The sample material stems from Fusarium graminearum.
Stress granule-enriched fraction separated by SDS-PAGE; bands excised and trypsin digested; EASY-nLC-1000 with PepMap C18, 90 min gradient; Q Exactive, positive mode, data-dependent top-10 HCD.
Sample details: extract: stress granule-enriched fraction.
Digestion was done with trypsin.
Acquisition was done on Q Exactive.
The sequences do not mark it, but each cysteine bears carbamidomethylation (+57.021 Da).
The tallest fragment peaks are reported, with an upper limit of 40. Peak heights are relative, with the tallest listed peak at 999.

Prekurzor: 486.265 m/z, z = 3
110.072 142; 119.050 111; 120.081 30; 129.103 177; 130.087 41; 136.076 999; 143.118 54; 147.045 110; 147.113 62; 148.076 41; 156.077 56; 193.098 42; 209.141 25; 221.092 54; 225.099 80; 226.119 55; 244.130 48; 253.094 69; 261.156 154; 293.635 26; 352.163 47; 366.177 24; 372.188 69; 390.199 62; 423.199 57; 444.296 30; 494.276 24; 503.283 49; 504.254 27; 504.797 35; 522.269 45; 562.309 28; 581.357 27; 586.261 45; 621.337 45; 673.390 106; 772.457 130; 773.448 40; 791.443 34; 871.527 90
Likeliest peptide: YGLN(+0.98)HVVGLIENK
ID confidence: 98%
PTMs: deamidation on N4; Monoisotopic mass: 1455.7722 Da; Matched intensity: 78%; Cleavages seen: 10 of 12; Species: Gibberella zeae; Precursor neutral mass: 1455.773 Da
Assignments: H immonium at 110.072; y1-18 at 129.103; y1-17 at 130.087; Y immonium at 136.076; y1 at 147.113; a2 at 193.098; b2 at 221.092; internal N(+0.98)H-28 at 225.099; y2-17 at 244.130; internal N(+0.98)H at 253.094; y2 at 261.156; b5^2 at 293.635; internal N(+0.98)HV at 352.163; internal LN(+0.98)H at 366.177; y3-18 at 372.188; y3 at 390.199; internal GLN(+0.98)H at 423.199; y4 at 503.283; y9^2 at 504.797; y10^2 at 562.309; b5 at 586.261; y6 at 673.390; y7 at 772.457; y8 at 871.527